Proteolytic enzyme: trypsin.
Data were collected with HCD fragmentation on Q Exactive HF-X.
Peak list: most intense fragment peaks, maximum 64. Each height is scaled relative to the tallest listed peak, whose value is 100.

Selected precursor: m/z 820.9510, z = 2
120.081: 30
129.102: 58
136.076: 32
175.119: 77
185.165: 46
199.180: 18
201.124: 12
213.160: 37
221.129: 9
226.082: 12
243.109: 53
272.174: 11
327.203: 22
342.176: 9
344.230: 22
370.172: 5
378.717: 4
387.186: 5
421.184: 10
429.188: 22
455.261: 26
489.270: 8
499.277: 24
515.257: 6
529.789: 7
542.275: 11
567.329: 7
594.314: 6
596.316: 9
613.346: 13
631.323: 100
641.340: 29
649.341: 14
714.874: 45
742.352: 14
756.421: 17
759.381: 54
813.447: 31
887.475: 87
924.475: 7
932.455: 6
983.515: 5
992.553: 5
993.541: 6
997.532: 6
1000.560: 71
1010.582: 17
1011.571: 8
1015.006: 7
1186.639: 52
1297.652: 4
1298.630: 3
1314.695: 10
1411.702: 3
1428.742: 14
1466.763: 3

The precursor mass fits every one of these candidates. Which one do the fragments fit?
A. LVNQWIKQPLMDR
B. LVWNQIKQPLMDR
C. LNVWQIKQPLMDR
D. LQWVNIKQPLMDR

Selected: A, LVNQWIKQPLMDR. b and y ions matched to peaks: 15 for A, 12 for B, 11 for C and 9 for D.

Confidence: almost certain
Fragment matches: y1 (175.119), a2 (185.165), b2 (213.160), NQ internal (243.109), b3 (327.203), VNQ internal (342.176), y3 (421.184), NQW internal (429.188), b4 (455.261), NQWI internal (542.275), a5 (613.346), y5 (631.323), b5 (641.340), y10-17(2+) (649.341), y11(2+) (714.874), y6-17 (742.352), y6 (759.381), y7 (887.475), y8 (1000.560), b8 (1010.582), y9 (1186.639), y10 (1314.695), y11-17 (1411.702), y11 (1428.742)